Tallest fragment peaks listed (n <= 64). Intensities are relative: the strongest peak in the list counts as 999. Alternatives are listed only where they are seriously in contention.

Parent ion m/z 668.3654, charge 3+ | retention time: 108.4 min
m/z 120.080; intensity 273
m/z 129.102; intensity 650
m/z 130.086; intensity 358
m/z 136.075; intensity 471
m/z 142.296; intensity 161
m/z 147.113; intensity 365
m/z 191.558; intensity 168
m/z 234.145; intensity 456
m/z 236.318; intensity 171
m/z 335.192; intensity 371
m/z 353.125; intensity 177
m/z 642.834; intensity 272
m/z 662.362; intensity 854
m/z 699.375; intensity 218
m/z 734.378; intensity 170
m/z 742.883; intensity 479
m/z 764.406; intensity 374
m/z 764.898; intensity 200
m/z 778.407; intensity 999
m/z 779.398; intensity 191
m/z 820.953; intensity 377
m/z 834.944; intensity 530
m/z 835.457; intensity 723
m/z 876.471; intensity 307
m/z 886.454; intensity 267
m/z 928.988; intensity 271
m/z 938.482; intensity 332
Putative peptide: ERDDILRSLGEISALTSK (confidence 0.90)
Theoretical neutral mass: 2002.0695 Da
Precursor error: +2.4 ppm
Explained intensity: 62%
Backbone bonds with an ion: 7 of 17
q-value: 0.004
Observed mass: 2002.074 Da
Order taken from the database: E1-E11
Marked peaks: 129.102 y1-H2O | 130.086 y1-NH3 | 147.113 y1 | 234.145 y2 | 335.192 y3 | 642.834 b11 2+ | 662.362 precursor-H2O 3+ | 699.375 b12 2+ | 734.378 b13-NH3 2+ | 742.883 b13 2+ | 778.407 b14 2+ | 834.944 b15 2+ | 876.471 b16-H2O 2+ | 928.988 b17 2+

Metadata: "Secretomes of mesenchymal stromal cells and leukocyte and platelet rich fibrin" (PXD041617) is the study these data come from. Organism(s): Homo sapiens. Conditions of this sample: material: L-PRF conditioned medium; extract: conditioned medium, 3 kDa ultrafiltration. Protein cleavage by trypsin. Fragmentation by HCD; spectra measured on LTQ Orbitrap Elite.